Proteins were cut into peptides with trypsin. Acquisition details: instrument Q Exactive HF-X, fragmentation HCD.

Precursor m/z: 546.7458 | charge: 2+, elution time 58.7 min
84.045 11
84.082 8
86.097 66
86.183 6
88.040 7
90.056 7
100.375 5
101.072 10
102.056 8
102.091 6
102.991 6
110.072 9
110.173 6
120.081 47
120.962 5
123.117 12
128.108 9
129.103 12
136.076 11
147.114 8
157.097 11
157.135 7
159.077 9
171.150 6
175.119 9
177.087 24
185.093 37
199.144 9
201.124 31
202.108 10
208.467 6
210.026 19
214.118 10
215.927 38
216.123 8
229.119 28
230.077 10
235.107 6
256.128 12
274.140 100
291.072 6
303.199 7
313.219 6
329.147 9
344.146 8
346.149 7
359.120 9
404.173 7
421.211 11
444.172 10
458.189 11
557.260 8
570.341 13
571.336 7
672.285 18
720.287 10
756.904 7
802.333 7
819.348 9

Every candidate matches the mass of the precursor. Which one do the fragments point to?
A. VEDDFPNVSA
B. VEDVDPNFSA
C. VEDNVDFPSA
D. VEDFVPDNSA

Chosen: C (VEDNVDFPSA). For the b and y ions, the match counts are 4 for A, 4 for B, 10 for C and 4 for D.

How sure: 0.99
Ions assigned:
* 84.045 = immonium E-H2O
* 88.040 = immonium D
* 90.056 = y1
* 102.056 = immonium E
* 120.081 = immonium F
* 157.097 = PS-CO internal
* 159.077 = y2-H2O
* 177.087 = y2
* 185.093 = PS internal
* 201.124 = a2
* 214.118 = NV internal
* 229.119 = b2
* 230.077 = DN internal
* 256.128 = y3-H2O
* 274.140 = y3
* 329.147 = DNV internal
* 344.146 = b3
* 359.120 = EDN internal
* 421.211 = y4
* 444.172 = DNVD internal
* 458.189 = b4
* 557.260 = b5
* 672.285 = b6
* 802.333 = b7-NH3
* 819.348 = b7